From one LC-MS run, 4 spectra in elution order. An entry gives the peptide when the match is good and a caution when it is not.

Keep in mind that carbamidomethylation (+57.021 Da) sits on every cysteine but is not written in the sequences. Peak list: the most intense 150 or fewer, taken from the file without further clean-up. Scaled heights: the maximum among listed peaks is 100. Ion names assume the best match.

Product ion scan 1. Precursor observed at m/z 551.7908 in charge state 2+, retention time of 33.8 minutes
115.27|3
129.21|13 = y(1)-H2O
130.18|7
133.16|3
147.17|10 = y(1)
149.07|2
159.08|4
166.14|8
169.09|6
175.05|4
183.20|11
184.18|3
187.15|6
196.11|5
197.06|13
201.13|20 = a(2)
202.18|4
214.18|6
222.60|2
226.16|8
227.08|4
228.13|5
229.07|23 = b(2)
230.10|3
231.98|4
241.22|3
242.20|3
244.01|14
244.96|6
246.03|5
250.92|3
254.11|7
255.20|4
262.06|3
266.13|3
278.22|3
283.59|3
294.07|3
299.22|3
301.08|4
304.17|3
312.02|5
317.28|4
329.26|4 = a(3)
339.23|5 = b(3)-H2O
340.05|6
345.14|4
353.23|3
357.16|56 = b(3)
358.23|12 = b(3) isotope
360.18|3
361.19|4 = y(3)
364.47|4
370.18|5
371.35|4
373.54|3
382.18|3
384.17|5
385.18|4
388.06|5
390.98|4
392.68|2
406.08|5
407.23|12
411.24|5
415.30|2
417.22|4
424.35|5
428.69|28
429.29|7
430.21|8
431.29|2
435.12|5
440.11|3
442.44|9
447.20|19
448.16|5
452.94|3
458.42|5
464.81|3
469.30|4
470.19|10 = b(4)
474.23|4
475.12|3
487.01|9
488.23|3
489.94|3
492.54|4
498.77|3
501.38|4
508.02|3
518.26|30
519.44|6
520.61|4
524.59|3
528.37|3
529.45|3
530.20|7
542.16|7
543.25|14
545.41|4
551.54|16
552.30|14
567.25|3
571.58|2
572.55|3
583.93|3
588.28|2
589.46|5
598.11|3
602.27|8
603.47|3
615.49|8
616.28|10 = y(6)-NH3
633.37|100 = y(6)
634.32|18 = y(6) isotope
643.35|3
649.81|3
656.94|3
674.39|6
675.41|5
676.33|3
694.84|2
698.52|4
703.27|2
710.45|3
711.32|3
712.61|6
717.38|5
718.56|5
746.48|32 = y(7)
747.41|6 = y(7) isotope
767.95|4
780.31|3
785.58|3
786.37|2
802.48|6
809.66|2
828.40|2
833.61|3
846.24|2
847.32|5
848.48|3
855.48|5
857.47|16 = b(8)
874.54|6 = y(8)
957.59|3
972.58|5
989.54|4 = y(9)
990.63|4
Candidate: LDQINASN(deam)VK (prob. 0.75); LDQIN(deam)ASNVK (prob. 0.20)

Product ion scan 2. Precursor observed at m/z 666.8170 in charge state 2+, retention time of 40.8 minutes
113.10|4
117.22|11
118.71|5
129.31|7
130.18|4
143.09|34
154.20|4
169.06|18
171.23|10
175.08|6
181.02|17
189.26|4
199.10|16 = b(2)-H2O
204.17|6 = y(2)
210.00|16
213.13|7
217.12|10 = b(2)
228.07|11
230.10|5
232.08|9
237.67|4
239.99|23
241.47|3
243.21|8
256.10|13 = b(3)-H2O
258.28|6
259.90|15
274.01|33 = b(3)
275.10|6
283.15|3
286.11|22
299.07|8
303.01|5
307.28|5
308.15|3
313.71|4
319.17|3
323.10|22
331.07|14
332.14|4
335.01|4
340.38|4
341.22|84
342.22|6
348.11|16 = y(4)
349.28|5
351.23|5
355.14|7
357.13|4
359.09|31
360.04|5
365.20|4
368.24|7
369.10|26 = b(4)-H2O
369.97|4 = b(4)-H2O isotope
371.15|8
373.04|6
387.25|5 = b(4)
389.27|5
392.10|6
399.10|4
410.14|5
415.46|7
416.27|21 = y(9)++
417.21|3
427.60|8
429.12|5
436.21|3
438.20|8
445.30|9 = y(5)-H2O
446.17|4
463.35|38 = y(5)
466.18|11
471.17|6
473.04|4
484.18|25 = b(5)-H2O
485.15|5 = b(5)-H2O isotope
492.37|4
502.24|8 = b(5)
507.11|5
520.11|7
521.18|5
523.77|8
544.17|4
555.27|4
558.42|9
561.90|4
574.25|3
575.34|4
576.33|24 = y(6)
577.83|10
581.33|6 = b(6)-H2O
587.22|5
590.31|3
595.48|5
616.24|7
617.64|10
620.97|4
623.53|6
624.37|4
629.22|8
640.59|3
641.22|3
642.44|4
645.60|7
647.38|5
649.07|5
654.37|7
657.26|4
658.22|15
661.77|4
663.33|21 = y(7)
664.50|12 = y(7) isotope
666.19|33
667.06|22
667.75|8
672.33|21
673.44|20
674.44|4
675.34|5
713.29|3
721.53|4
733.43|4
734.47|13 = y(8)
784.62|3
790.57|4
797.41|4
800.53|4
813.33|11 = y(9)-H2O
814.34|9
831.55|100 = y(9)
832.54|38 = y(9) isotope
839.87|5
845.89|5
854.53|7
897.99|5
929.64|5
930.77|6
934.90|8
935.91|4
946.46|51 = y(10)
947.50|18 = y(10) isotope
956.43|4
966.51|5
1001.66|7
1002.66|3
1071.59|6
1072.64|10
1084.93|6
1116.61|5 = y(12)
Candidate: ESGIDPASLN(deam)GSGK (prob. 0.95)
Share of listed intensity explained: 35% | Order not shown by the fragments: E1-S2, G11-S12, G13-K14

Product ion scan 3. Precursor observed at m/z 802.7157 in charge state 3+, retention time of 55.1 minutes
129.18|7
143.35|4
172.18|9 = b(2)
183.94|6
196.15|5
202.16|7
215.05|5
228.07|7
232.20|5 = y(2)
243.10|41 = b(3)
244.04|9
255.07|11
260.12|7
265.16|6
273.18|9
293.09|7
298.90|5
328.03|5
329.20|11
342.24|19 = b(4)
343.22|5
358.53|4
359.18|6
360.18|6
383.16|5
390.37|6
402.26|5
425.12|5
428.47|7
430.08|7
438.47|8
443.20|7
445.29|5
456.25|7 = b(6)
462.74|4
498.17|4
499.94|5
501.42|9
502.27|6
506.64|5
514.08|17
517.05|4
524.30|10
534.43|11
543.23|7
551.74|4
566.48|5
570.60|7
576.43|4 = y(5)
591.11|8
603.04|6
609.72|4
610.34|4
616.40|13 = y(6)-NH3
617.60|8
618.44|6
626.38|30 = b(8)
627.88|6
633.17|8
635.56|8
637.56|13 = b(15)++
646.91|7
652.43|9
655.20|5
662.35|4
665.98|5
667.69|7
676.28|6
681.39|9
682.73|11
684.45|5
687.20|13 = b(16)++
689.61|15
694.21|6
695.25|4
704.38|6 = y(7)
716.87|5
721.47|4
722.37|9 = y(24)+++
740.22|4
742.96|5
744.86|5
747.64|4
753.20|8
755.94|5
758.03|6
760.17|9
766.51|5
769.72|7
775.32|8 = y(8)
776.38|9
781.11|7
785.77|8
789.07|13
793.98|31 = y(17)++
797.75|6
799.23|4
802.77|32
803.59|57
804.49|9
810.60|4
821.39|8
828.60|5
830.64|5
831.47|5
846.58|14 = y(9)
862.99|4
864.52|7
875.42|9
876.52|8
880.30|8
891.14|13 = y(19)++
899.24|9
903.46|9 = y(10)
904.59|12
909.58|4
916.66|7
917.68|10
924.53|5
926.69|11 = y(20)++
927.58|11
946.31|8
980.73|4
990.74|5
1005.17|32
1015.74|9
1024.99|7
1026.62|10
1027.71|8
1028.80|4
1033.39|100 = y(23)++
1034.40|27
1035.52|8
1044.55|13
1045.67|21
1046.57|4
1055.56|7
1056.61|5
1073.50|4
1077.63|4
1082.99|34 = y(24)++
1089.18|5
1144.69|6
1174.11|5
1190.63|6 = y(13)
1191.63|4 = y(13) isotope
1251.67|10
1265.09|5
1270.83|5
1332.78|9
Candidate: (carb)-GAAVGGVAGHMAGHGVMGAAAGCALGR (prob. 0.45); (carb)-GAAVGGVAGHMAGHGVMGAAAGCAIGR (prob. 0.45)

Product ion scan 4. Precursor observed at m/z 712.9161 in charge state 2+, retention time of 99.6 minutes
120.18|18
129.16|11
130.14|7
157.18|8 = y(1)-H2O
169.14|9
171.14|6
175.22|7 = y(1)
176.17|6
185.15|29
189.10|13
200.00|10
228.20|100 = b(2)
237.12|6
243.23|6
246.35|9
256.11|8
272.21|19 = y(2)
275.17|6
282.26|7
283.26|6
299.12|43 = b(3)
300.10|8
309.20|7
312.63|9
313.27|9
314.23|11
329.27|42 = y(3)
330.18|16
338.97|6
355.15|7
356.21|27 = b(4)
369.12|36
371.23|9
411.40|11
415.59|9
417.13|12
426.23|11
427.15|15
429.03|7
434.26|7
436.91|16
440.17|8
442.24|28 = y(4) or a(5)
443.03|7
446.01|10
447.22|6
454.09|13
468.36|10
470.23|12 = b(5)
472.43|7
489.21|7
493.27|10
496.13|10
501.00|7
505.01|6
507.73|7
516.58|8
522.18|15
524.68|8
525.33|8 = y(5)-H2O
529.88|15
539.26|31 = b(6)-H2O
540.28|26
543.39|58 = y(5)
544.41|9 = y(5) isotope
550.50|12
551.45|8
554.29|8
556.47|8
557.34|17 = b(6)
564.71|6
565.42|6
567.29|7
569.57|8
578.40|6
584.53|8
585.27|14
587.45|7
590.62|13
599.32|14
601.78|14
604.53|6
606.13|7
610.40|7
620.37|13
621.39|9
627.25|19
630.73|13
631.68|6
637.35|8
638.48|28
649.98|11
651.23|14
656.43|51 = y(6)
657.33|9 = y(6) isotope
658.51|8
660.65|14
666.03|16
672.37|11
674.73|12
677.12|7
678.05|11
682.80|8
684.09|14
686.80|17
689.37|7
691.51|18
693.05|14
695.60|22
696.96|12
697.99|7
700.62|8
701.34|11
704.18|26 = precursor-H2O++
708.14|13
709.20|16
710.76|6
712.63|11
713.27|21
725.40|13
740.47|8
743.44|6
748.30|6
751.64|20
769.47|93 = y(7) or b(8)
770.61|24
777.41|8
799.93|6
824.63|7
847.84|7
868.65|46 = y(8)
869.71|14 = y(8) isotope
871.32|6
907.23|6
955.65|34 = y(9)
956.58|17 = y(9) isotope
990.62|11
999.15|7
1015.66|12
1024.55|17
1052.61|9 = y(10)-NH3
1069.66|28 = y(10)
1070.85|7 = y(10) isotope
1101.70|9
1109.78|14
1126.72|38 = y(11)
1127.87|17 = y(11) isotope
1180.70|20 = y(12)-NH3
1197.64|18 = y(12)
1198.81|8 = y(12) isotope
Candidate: (carb)-ALAGNSVLLTLGPR (prob. 0.90)
Share of listed intensity explained: 39% | Order not shown by the fragments: A1-L2, V7-L8, T10-L11

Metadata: The sample comes from Methylorubrum extorquens PA1. Conditions of this sample: strain: PA1; material: bacterial cells; setting: in planta (Arabidopsis thaliana phyllosphere). Protease for the digest: trypsin. Peptides were fragmented with HCD and the spectra were recorded on Orbitrap Fusion. Expect fragment mass errors of up to 0.5 m/z.